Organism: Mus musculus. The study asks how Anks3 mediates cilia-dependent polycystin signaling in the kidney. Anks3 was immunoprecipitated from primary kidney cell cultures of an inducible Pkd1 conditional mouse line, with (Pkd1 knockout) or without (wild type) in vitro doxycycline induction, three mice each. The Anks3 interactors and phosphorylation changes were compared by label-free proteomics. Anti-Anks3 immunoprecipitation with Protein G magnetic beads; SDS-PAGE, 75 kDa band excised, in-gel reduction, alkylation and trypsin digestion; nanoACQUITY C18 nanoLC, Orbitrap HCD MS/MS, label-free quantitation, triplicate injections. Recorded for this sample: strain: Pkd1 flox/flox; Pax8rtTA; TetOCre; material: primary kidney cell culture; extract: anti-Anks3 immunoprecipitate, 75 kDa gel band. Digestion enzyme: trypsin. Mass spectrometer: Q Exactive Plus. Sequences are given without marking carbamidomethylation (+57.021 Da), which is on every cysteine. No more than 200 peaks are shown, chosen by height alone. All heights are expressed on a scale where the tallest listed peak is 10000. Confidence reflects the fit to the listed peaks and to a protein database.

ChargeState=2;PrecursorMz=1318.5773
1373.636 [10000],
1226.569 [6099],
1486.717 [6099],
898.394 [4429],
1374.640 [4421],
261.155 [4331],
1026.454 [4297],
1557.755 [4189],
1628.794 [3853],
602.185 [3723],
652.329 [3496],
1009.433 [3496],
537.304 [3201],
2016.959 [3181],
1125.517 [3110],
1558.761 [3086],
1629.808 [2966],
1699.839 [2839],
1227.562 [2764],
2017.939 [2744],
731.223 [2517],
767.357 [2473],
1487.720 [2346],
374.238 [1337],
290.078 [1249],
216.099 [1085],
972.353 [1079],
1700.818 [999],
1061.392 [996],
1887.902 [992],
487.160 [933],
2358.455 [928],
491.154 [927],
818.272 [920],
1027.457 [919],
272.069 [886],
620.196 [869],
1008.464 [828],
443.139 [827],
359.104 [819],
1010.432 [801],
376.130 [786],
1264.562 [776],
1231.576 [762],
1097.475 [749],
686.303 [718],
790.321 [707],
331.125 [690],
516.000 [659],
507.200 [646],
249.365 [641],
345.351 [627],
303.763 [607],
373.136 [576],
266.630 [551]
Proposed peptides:
- ECSQDESTAAAIFTVQMDDYLGGK (high, 99%)
Chemical formula: C110H170N28O43S2
Calculated monoisotopic mass: 2635.1418 Da
Mass error: -0.7 ppm
Explained intensity: 86%
Cleavages seen: 17 of 23
Protein match: Scinderin (Scin, Q60604)
Species: Mus musculus
Neutral mass: 2635.140 Da
Order not shown by the fragments: E1-C2, S3-D5, S7-T8, G22-K24
Peak annotations: int(SQ) = 216.099 | y3 = 261.155 | b2-H2O = 272.069 | b2 = 290.078 | int(SQD) = 331.125 | b3-H2O = 359.104 | int(QDE) = 373.136 | y4 = 374.238 | int(CSQ) = 376.130 | b4-H2O = 487.160 | int(CSQD) = 491.154 | y5 = 537.304 | b5-H2O = 602.185 | b5 = 620.196 | y6 = 652.329 | b6-H2O = 731.223 | y7 = 767.357 | y8 = 898.394 | y9-NH3 = 1009.433 | y9-NH3 isotope = 1010.432 | y9 = 1026.454 | y9 isotope = 1027.457 | b10-H2O = 1061.392 | y10 = 1125.517 | y11 = 1226.569 | y11 isotope = 1227.562 | y12 = 1373.636 | y12 isotope = 1374.640 | y13 = 1486.717 | y13 isotope = 1487.720 | y14 = 1557.755 | y14 isotope = 1558.761 | y15 = 1628.794 | y15 isotope = 1629.808 | y16 = 1699.839 | y18 = 1887.902 | y19 = 2016.959